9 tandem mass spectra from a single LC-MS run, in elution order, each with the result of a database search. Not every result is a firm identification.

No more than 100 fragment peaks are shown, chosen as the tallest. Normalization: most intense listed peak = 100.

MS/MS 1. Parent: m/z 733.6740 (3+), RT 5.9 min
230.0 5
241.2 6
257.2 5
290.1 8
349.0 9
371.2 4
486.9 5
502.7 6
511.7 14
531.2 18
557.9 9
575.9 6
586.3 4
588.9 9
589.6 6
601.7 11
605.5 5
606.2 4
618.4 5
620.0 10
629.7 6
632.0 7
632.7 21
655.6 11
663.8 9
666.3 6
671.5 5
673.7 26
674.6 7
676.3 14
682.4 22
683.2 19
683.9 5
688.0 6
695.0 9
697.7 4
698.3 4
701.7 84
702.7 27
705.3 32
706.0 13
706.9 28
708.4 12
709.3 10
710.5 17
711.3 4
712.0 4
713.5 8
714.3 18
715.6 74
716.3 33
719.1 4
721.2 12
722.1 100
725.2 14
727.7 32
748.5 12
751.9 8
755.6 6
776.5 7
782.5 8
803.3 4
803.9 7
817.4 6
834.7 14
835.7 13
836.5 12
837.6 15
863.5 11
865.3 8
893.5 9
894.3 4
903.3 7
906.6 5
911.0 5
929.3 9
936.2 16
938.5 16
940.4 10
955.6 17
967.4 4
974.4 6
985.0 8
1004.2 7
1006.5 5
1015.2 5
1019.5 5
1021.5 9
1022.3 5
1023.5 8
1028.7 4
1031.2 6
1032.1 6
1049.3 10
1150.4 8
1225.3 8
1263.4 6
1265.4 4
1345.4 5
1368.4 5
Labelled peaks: -
Interpretation: unknown
Measured neutral mass: 2198.000 Da

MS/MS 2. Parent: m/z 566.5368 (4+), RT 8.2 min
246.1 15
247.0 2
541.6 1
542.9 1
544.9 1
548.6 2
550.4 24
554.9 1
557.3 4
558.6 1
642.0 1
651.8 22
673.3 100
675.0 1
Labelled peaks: -
Interpretation: not identified
Measured neutral mass: 2262.118 Da

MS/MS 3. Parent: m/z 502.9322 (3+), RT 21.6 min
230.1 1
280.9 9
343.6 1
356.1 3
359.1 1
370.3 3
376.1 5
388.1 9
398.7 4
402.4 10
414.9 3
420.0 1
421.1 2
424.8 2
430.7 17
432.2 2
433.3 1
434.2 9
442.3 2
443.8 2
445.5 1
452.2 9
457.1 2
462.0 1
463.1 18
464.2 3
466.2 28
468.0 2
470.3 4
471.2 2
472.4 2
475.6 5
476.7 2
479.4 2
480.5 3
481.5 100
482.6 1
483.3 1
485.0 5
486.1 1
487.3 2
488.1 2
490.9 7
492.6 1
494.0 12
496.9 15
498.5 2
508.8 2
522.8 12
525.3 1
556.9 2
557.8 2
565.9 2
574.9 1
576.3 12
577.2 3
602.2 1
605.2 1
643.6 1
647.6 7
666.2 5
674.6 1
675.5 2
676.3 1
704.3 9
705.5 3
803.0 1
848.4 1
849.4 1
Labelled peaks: -
Interpretation: unidentified
Measured neutral mass: 1505.775 Da

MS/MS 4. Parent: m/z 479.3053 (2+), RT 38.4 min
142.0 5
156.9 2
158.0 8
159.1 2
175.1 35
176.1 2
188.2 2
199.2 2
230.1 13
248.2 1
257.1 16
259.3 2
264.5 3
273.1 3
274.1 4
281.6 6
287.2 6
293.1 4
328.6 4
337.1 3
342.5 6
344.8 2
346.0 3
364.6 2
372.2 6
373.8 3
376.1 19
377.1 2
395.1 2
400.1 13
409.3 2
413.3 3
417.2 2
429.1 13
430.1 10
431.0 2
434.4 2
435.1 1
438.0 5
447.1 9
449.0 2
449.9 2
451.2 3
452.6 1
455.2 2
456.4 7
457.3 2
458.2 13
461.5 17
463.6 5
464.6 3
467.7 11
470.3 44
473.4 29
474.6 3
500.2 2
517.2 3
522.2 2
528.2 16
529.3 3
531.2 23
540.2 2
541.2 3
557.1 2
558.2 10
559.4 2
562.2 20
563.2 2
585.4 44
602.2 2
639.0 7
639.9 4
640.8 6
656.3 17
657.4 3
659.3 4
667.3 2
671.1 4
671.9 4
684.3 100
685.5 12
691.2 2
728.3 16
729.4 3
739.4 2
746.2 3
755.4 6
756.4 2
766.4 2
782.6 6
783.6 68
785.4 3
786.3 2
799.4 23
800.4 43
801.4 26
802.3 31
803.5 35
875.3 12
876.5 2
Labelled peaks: 684.3 is b5+, 783.6 is b6+, 585.4 is b4+, 470.3 is p-H2O++, 175.1 is y1+, 257.1 is y2-NH3+, 528.2 is b3+, 400.1 is b2+, 685.5 is b5+ iso1, 558.2 is y5+, 287.2 is b1+, 372.2 is a2+, 274.1 is y2+, 529.3 is b3+ iso1, 413.3 is y4-NH3+, 667.3 is b5-NH3+, 500.2 is a3+, 559.4 is y5+ iso1
Interpretation: (+229.16)-GIQGVVR, probability 50%; else (+229.16)-GLQGVVR, probability 35%
The sequence fits with Ile and with Leu.
Measured neutral mass: 956.596 Da

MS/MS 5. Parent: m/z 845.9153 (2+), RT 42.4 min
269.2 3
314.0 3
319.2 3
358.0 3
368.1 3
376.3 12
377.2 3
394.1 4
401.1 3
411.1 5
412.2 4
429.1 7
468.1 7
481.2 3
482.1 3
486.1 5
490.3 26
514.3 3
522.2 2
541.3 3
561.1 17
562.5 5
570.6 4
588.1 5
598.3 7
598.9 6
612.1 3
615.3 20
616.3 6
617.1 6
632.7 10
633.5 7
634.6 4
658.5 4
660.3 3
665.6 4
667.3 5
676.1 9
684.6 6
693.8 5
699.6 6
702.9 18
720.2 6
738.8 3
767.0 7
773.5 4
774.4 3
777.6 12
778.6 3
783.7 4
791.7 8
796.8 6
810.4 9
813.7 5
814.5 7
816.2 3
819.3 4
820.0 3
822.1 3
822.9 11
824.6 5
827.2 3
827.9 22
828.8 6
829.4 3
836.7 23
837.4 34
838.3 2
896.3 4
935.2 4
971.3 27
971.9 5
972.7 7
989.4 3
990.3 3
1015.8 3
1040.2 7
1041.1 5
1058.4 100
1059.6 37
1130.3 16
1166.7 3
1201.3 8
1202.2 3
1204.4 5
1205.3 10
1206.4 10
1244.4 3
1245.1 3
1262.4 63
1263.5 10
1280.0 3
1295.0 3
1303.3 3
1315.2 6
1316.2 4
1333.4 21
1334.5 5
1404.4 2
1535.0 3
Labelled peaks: -
Interpretation: unassigned
Measured neutral mass: 1689.816 Da

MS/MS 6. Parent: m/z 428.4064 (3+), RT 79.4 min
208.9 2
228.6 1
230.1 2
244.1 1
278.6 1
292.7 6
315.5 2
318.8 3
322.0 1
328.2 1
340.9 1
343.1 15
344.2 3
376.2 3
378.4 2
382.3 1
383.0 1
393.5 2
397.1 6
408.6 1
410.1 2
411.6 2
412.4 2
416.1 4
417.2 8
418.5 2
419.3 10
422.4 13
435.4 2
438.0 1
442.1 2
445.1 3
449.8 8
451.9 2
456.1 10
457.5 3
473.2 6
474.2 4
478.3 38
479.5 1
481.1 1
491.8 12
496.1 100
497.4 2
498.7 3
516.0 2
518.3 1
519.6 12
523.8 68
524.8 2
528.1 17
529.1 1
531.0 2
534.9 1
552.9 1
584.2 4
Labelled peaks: -
Interpretation: unidentified
Measured neutral mass: 1282.197 Da

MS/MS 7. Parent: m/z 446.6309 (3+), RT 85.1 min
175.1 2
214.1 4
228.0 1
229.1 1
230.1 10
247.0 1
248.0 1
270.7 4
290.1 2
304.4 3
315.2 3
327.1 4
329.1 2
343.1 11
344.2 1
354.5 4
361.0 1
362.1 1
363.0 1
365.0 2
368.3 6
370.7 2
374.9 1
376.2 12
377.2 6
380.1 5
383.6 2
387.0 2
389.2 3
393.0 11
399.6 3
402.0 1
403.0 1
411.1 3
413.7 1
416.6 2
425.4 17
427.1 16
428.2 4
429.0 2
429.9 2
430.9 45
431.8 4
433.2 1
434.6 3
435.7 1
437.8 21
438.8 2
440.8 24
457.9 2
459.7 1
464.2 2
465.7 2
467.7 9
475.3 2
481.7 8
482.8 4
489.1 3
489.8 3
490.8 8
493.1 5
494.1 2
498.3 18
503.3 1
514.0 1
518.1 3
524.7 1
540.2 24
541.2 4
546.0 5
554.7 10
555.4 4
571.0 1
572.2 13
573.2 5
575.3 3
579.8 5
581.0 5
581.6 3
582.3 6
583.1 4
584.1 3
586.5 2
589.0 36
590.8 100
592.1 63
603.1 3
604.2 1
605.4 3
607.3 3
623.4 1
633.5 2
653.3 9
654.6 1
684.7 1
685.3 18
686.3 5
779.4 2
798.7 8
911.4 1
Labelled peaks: 440.8 is p-H2O+++, 498.3 is y6++, 425.4 is b5++, 376.2 is y1+, 343.1 is b1+, 368.3 is b4++, 315.2 is a1+
Interpretation: (+229.16)-IVHRNLK(+229.16), probability 50%
Measured neutral mass: 1336.871 Da

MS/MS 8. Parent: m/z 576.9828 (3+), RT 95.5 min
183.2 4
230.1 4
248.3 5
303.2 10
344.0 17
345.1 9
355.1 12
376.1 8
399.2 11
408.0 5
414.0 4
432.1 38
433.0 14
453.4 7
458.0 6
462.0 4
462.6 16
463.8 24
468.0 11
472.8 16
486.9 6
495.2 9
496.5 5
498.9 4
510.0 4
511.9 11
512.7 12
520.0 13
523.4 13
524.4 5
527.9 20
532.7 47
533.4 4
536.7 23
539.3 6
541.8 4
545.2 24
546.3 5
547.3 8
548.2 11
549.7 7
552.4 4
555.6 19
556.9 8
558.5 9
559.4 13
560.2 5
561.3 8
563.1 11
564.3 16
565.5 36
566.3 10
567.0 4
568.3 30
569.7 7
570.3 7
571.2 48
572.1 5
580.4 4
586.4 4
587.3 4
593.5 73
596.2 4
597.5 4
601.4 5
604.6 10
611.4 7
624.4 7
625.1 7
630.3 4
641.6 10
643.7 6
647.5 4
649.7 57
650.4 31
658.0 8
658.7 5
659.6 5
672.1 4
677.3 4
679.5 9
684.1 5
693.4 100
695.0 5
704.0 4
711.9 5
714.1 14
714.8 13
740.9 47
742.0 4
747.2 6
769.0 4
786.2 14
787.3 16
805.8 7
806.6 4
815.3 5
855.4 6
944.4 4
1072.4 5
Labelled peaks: -
Interpretation: none found
Measured neutral mass: 1727.927 Da

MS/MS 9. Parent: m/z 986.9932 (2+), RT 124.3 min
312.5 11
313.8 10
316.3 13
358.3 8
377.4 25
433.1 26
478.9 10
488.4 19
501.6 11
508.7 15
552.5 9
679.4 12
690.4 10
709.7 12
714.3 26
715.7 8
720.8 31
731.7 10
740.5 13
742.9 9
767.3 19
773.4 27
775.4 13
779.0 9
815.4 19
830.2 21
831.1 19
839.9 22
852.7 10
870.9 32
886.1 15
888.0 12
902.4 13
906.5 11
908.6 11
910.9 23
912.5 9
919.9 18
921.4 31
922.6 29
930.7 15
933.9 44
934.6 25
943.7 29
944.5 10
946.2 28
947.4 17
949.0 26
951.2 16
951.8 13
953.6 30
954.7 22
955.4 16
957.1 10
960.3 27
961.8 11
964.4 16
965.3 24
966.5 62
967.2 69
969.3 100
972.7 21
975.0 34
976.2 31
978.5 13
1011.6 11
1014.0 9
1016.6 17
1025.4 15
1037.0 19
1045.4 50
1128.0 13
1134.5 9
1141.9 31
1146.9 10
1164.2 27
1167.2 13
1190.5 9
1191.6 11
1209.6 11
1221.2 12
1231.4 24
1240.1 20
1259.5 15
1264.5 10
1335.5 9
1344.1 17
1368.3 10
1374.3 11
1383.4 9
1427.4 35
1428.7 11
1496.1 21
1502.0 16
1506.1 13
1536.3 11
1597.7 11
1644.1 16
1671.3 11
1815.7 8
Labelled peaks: -
Interpretation: unassigned
Measured neutral mass: 1971.972 Da

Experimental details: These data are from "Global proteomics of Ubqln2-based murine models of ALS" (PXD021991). Species listed for the study: Homo sapiens and Mus musculus. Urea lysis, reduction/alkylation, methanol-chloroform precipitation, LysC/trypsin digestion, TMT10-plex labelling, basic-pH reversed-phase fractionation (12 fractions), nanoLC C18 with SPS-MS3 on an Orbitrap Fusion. Digestion: trypsin. The data were collected using CID fragmentation. Fragment tolerance: 0.5 m/z.